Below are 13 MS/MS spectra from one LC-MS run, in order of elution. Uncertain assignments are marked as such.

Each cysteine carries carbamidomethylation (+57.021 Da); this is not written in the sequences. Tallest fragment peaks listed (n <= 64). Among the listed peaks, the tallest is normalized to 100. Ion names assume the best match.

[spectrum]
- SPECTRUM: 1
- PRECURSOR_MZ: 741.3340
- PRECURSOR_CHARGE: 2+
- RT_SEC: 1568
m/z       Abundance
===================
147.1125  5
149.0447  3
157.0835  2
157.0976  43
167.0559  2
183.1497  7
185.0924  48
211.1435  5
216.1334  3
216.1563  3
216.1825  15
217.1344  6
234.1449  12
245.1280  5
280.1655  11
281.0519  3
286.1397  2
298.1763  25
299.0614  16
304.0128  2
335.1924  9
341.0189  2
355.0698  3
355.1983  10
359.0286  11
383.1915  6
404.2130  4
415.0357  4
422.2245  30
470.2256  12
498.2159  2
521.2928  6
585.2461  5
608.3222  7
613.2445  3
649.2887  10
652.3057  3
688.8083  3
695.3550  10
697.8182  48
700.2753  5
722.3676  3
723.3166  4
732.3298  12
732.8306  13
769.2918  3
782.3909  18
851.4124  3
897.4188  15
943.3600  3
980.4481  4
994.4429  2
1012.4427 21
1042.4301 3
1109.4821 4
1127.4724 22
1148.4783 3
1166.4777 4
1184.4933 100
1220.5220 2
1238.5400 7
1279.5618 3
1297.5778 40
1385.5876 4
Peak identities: 147.11 = y1 | 157.10 = a2 | 183.15 = internal PL-CO | 185.09 = b2 | 211.14 = internal PL | 216.13 = y2-H2O | 234.14 = y2 | 280.17 = b3-H2O | 286.14 = internal LGD | 298.18 = b3 | 335.19 = y3 | 355.20 = b4 | 383.19 = internal PLGD | 404.21 = y4-H2O | 422.22 = y4 | 470.23 = b5 | 498.22 = y10-NH3^2+ | 521.29 = y5 | 585.25 = b6 | 608.32 = y6 | 613.24 = internal PLGDDD | 649.29 = y13^2+ | 688.81 = y14-H2O^2+ | 695.36 = y7 | 697.82 = y14^2+ | 700.28 = b7 | 732.33 = parent-H2O^2+ | 732.83 = parent-H2O^2+ iso1 | 769.29 = b8-H2O | 782.39 = y8 | 897.42 = y9 | 943.36 = b10-H2O | 994.44 = y10-H2O | 1012.44 = y10 | 1042.43 = b11-H2O | 1127.47 = y11 | 1166.48 = y12-H2O | 1184.49 = y12 | 1279.56 = y13-H2O | 1297.58 = y13
Putative peptide: SPLGDDDSSSVSTSK (0.75) / something unlisted (0.25)

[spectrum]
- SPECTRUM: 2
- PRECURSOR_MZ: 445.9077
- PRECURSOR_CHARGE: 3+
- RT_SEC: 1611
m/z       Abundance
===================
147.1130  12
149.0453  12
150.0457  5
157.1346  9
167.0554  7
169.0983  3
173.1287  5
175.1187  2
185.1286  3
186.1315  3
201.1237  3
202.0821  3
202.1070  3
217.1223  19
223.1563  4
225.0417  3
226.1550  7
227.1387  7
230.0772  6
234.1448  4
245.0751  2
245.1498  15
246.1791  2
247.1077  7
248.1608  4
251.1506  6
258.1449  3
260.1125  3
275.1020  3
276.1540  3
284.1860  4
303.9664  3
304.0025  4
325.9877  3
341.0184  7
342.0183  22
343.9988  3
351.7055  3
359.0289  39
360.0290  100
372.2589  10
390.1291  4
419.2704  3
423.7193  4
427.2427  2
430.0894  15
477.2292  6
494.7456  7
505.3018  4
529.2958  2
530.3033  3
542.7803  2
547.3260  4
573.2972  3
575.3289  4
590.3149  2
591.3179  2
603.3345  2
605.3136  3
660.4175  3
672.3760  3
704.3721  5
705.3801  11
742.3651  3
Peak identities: 147.11 = y1 | 217.12 = y2-NH3 | 223.16 = a2 | 234.14 = y2 | 251.15 = b2 | 494.75 = b8^2+ | 542.78 = y9^2+ | 575.33 = b5-H2O | 590.31 = y10-H2O^2+ | 605.31 = y5 | 742.37 = y6
Putative peptide: HLTQLHEEISK isolated at M+1 (0.60) / something unlisted (0.40)

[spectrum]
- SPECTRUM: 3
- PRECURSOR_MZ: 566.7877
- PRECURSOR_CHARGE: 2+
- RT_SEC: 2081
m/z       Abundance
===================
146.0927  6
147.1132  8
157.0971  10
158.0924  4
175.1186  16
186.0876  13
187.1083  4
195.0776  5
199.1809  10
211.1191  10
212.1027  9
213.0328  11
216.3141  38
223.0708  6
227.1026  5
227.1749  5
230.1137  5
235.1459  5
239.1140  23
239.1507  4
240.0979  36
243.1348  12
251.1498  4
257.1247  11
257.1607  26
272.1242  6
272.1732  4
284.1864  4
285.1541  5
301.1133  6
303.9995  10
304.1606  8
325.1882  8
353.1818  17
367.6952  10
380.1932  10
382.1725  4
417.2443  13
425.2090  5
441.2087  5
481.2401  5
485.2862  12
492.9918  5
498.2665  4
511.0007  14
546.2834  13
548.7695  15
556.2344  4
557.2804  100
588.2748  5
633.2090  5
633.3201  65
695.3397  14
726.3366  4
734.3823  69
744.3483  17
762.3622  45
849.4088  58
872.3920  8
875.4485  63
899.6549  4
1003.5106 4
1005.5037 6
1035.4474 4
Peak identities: 158.09 = y1-NH3 | 175.12 = y1 | 239.11 = b2-H2O | 240.10 = b2-NH3 | 243.13 = internal LE | 257.12 = b2 | 304.16 = y2 | 353.18 = b3-NH3 | 417.24 = y3 | 481.24 = b4-H2O | 546.28 = y4 | 557.28 = parent-H2O^2+ | 633.32 = y5 | 744.35 = y6-H2O | 762.36 = y6 | 875.45 = y7 | 1003.51 = y8
Putative peptide: QQLESELER isolated at M+1 (0.99)

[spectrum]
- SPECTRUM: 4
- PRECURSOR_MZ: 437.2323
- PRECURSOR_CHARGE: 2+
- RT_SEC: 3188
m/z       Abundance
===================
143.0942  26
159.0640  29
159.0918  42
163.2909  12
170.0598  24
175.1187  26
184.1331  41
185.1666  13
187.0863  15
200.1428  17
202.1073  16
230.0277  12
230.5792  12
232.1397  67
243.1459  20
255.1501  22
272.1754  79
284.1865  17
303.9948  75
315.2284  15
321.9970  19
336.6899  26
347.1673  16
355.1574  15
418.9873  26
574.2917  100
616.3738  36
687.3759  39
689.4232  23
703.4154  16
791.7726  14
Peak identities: 159.09 = imm. W | 175.12 = y1 | 232.14 = y2 | 272.18 = a2 | 347.17 = y3 | 574.29 = y5 | 687.38 = y6
Putative peptide: WINIDGR (0.98)

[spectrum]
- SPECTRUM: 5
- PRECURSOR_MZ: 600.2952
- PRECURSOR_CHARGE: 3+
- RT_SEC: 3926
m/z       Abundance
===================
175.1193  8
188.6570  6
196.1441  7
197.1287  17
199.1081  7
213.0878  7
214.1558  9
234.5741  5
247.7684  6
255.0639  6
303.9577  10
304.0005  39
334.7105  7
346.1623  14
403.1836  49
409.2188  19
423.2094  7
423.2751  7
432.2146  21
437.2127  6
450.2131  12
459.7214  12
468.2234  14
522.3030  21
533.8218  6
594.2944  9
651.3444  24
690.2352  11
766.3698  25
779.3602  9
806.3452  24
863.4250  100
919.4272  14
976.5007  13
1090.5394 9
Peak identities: 175.12 = y1 | 213.09 = internal PD | 214.16 = a2 | 346.16 = b6-H2O^2+ | 403.18 = b7-H2O^2+ | 409.22 = y3 | 423.21 = y7-H2O^2+ | 432.21 = y7^2+ | 459.72 = b8-H2O^2+ | 522.30 = y4 | 594.29 = parent-H2O^3+ | 651.34 = y5 | 766.37 = y6 | 779.36 = y13^2+ | 806.35 = b7-NH3 | 863.43 = y7 | 919.43 = b8-NH3 | 976.50 = y8 | 1090.54 = y9
Putative peptide: QLNN[Deamidated]THNLPDELSFR (0.45) / QLN[Deamidated]NTHNLPDELSFR (0.35) / QLNNTHN[Deamidated]LPDELSFR (0.05)

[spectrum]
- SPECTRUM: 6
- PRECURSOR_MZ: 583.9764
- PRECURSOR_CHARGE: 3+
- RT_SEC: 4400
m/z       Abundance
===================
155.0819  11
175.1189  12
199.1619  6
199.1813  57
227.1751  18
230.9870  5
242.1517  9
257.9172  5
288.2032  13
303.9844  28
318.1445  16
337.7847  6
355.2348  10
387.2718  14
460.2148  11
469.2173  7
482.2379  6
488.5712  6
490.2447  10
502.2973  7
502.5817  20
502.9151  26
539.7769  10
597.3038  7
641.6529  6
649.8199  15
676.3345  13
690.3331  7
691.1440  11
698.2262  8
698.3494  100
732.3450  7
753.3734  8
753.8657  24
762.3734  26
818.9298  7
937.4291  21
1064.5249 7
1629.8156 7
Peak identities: 155.08 = internal PG | 175.12 = y1 | 199.18 = a2 | 227.18 = b2 | 242.15 = internal IQ | 288.20 = y2 | 318.14 = internal PGY | 355.23 = b3 | 387.27 = y3 | 490.24 = y8^2+ | 502.30 = y4 | 539.78 = y9^2+ | 649.82 = y11^2+ | 698.35 = y12^2+ | 753.37 = y13-H2O^2+ | 753.87 = y13-NH3^2+ | 762.37 = y13^2+ | 818.93 = y14^2+
Putative peptide: LIQPGYVPTEQDVLR with a sodium ion in place of a proton (+21.982 Da) (unlocalised) (0.90)

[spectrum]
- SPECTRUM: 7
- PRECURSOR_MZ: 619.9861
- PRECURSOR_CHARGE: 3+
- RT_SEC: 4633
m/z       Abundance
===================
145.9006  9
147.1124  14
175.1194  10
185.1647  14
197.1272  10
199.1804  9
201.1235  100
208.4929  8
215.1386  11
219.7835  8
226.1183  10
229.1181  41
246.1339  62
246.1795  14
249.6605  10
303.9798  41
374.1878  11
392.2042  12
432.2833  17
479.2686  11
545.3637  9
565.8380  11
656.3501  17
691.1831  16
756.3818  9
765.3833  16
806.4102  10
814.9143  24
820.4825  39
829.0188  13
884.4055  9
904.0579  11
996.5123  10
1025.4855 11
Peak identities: 147.11 = y1 | 201.12 = a2 | 229.12 = b2 | 246.18 = y2 | 432.28 = y4 | 545.36 = y5 | 656.35 = y12^2+ | 756.38 = y14-H2O^2+ | 765.38 = y14^2+ | 806.41 = y15-NH3^2+ | 814.91 = y15^2+
Putative peptide: DLVSMHTDGNEIISVVK isolated at M+1 (0.90)

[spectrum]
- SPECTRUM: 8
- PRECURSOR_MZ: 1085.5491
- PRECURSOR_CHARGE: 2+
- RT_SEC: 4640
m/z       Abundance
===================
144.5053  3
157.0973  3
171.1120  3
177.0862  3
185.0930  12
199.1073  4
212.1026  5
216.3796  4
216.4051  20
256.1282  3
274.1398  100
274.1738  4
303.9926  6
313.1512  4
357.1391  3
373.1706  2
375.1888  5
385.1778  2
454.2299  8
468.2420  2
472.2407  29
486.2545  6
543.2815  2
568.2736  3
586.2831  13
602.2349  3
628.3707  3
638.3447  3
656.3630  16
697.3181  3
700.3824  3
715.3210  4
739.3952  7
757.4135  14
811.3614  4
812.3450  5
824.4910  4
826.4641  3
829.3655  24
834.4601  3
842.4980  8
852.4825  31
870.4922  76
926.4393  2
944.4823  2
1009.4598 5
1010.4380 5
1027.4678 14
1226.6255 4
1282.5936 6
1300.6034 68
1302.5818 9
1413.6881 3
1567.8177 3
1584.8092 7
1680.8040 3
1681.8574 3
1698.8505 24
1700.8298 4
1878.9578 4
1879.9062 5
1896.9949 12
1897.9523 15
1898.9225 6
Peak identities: 157.10 = internal PS-CO | 171.11 = internal IG | 177.09 = y2 | 185.09 = internal PS | 199.11 = internal PT | 212.10 = internal NP | 256.13 = y3-H2O | 274.14 = y3 | 313.15 = internal NPT | 357.14 = internal PGSN[Deamidated] | 373.17 = b3 | 375.19 = y4 | 454.23 = y5-H2O | 468.24 = b4-H2O | 472.24 = y5 | 486.25 = b4 | 543.28 = b5 | 568.27 = y6-H2O | 586.28 = y6 | 628.37 = a6 | 638.34 = b6-H2O | 656.36 = b6 | 739.40 = b7-H2O | 757.41 = b7 | 842.50 = a8 | 852.48 = b8-H2O | 870.49 = b8 | 944.48 = y10 | 1226.63 = b12 | 1282.59 = y14-H2O | 1300.60 = y14 | 1413.69 = y15 | 1584.81 = b16 | 1698.85 = b17 | 1878.96 = b19-H2O | 1879.91 = b19-NH3
Putative peptide: KDEIGLTIPGSN[Deamidated]GSTLNPTPSA (0.95)

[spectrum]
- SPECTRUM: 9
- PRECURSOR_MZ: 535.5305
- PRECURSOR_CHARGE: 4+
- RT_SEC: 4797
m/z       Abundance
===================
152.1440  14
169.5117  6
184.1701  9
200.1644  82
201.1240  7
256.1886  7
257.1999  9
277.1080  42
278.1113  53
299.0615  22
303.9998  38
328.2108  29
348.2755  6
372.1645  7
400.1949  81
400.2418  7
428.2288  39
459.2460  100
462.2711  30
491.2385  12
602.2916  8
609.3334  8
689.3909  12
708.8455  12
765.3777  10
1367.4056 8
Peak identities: 462.27 = y4 | 602.29 = b10^2+ | 609.33 = y5 | 708.85 = b12^2+ | 765.38 = b13^2+
Putative peptide: WSVHIAM[Oxidation]HPQVNIFSVTR isolated at M+1 (0.60) / something unlisted (0.40)

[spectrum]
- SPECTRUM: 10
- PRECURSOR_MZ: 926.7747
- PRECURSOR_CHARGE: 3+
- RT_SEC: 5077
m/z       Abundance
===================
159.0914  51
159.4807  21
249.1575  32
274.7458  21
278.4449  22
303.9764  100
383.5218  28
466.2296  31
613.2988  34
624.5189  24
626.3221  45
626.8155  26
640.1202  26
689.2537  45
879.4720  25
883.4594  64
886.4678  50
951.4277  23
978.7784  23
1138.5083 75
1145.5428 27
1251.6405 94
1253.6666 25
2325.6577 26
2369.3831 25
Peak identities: 159.09 = imm. W | 466.23 = y4 | 613.30 = y5 | 626.32 = y11^2+ | 1138.51 = b10 | 1251.64 = y11
Putative peptide: VEHNDNTSLQWSNPAQQTLFFGDK isolated at M+2 (0.60) / something unlisted (0.40)

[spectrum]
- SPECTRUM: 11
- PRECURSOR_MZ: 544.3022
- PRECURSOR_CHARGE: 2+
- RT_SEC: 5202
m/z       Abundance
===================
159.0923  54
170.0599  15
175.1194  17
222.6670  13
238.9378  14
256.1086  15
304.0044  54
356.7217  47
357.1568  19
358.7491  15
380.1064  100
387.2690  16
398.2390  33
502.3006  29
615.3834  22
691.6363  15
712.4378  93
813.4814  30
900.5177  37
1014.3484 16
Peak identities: 159.09 = imm. W | 175.12 = y1 | 256.11 = b2-H2O | 356.72 = y6^2+ | 357.16 = b3-H2O | 387.27 = y3 | 398.24 = y7-H2O^2+ | 502.30 = y4 | 615.38 = y5 | 712.44 = y6 | 813.48 = y7 | 900.52 = y8
Putative peptide: WSTPLDVLR isolated at M+1 (0.99)

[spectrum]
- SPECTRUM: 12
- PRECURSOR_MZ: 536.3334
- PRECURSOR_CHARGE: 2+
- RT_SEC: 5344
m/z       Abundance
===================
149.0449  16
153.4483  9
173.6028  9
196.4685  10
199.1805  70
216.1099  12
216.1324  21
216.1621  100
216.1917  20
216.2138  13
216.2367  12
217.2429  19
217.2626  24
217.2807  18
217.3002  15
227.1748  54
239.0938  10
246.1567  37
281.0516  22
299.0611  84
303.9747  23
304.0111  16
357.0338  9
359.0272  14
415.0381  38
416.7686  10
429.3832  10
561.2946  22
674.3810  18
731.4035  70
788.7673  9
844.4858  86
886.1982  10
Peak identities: 199.18 = a2 | 227.17 = b2 | 246.16 = y2 | 561.29 = y5 | 674.38 = y6 | 731.40 = y7 | 844.49 = y8
Putative peptide: LLLGLSLDAR isolated at M+1 (0.99)

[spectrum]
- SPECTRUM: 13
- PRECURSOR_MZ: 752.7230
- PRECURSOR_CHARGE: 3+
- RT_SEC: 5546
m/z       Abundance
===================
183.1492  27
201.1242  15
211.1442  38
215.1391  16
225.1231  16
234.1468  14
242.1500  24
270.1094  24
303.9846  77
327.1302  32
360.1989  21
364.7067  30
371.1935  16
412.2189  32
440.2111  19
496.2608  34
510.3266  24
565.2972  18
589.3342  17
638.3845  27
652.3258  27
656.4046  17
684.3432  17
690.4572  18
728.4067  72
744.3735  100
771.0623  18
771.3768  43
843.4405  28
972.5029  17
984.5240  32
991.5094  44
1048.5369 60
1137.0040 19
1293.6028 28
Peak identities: 242.15 = internal AIG | 360.20 = y3 | 364.71 = y7^2+ | 371.19 = b4 | 728.41 = y7 | 744.37 = y14^2+ | 771.38 = y15-NH3^2+ | 843.44 = y8
Putative peptide: GVDVIVNASSLEDIDPSAIGQR isolated at M+1 (0.60) / something unlisted (0.40)

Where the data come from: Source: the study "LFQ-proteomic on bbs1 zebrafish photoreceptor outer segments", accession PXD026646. Species: Danio rerio. Study of the role of Bbs1/BBSome in zebrafish photoreceptor outer segment protein composition. Outer segments were mechanically isolated and sucrose-gradient enriched from adult (5 month) zygotic bbs1 mutants and wild-type sibling controls (4 pooled samples each) and analysed by label-free quantitative proteomics. Conditions of this sample: material: photoreceptor outer segments (retina); genotype: bbs1 knockout; time: adult, 5 months; extract: sucrose gradient enriched outer segments. The peptides come from proteins digested with trypsin. Spectra were acquired by HCD fragmentation; the instrument was Q Exactive HF.